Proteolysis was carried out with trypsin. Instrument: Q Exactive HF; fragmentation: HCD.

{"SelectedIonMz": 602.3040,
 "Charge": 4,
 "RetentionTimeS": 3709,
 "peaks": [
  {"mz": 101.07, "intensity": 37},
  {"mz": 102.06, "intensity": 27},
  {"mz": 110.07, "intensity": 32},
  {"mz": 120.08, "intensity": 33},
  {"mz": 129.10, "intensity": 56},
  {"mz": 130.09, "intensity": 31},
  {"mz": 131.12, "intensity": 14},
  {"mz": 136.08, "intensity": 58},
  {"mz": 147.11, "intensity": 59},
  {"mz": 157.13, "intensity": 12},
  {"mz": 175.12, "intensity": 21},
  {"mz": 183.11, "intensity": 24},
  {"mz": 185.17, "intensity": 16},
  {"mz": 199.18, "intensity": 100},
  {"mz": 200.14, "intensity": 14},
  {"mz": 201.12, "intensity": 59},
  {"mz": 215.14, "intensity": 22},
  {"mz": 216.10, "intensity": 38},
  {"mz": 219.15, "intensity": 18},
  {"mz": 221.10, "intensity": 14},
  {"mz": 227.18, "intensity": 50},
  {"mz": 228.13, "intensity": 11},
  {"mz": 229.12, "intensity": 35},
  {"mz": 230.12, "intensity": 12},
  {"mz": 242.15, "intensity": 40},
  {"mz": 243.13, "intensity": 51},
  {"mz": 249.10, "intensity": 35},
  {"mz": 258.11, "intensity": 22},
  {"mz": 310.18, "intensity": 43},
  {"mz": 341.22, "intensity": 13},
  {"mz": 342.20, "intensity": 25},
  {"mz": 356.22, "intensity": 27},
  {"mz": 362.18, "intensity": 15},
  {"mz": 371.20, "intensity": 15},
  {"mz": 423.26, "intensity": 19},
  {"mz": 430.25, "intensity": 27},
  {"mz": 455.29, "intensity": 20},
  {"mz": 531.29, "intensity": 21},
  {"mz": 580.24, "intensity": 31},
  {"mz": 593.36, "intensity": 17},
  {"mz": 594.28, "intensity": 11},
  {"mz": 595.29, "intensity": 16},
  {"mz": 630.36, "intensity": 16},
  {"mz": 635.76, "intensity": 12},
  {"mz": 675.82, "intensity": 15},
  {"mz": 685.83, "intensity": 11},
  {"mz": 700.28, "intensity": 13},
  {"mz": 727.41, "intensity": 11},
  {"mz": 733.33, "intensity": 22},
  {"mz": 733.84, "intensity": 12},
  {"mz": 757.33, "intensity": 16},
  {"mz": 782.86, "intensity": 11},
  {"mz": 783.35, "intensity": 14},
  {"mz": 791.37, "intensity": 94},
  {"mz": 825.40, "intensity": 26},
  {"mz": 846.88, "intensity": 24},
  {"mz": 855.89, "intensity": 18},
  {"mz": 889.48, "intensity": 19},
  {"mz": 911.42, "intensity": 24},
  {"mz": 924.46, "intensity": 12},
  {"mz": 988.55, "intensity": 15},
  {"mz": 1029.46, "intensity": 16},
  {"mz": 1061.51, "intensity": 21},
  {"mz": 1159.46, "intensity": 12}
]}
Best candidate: ILEVLQEPDNH[Carbamidomethyl]HVSAEDLYK (tentative, 50%); ILEVLQEPDNHH[Carbamidomethyl]VSAEDLYK (doubtful, 15%); ILEVLQEPD[Carbamidomethyl]NHHVSAEDLYK (doubtful, 5%); something else (doubtful, 30%)
Peak annotations, taking the likeliest candidate: 199.18 a2, 791.37 y13++, 147.11 y1, 201.12 internal-EV-CO, 136.08 Imm-Y, 129.10 y1-H2O, 243.13 internal-LE, 227.18 b2, 310.18 y2, 242.15 internal-LQ, 101.07 Imm-Q, 229.12 internal-EV, 110.07 Imm-H, 130.09 y1-NH3, 356.22 b3, 102.06 Imm-E, 825.40 y7, 342.20 internal-LEV, 846.88 y14-H2O++, 215.14 internal-LE-CO, 258.11 internal-QE, 455.29 b4, 423.26 y3, 855.89 y14++, 371.20 internal-LQE, 341.22 internal-VLQ, 924.46 y8, 733.84 y12-H2O++, 230.12 internal-QE-CO, 782.86 y13-NH3++